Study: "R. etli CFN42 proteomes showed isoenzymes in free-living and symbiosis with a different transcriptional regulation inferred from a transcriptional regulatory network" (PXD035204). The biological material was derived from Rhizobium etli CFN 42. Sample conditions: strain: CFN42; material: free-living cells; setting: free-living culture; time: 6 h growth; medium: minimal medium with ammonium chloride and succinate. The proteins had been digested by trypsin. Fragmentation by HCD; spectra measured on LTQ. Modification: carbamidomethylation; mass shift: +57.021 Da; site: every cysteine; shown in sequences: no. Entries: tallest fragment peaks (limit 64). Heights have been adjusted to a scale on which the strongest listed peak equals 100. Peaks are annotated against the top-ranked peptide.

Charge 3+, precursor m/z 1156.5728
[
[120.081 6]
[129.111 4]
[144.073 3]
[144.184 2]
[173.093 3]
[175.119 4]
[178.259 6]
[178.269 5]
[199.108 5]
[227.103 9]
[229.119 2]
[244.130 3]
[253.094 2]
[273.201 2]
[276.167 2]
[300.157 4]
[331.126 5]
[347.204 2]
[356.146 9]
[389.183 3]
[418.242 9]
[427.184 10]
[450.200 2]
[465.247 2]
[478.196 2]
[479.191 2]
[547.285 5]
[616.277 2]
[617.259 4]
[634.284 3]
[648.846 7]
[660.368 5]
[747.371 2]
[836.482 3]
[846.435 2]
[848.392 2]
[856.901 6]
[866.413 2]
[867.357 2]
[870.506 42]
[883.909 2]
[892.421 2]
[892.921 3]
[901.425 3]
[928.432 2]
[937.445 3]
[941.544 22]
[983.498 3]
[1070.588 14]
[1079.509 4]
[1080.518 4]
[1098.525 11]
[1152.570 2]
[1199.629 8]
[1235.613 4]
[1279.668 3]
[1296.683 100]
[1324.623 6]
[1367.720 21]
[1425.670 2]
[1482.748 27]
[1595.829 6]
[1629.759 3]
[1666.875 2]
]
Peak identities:
mz,ion
120.081,imm(F)
173.093,internal TA
175.119,y1
199.108,internal PE-CO
227.103,internal PE
229.119,internal ID
244.130,internal TAA
253.094,internal HD
276.167,y2
300.157,internal AID
331.126,b3
347.204,y3
356.146,internal PEE
418.242,y4
427.184,internal APEE
450.200,a4
465.247,internal LVHD
478.196,b4
479.191,internal HDPE
547.285,y5
616.277,b6-H2O
617.259,b6-NH3
634.284,b6
648.846,y12(2+)
660.368,y6
747.371,b7
846.435,b8
856.901,b16-H2O(2+)
870.506,y8
892.421,b17-H2O(2+)
892.921,b17-H2O(2+) isotope
901.425,b17(2+)
928.432,b18-NH3(2+)
941.544,y9
983.498,b9
1070.588,y10
1080.518,b10-H2O
1098.525,b10
1199.629,y11
1279.668,y12-NH3
1296.683,y12
1324.623,b12
1367.720,y13
1425.670,b13
1482.748,y14
1595.829,y15
1629.759,b15
1666.875,y16
Proposed sequence: TDNFGVLVHDPETGFTAAIDAPEEAPILEAATR
Probability correct: 99%
Also possible: nothing close
Modified residues: none
Mass error: +2.1 ppm
Bonds covered: 25 of 32
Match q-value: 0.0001
Protein's organism: Rhizobium etli
Measured neutral mass: 3466.697 Da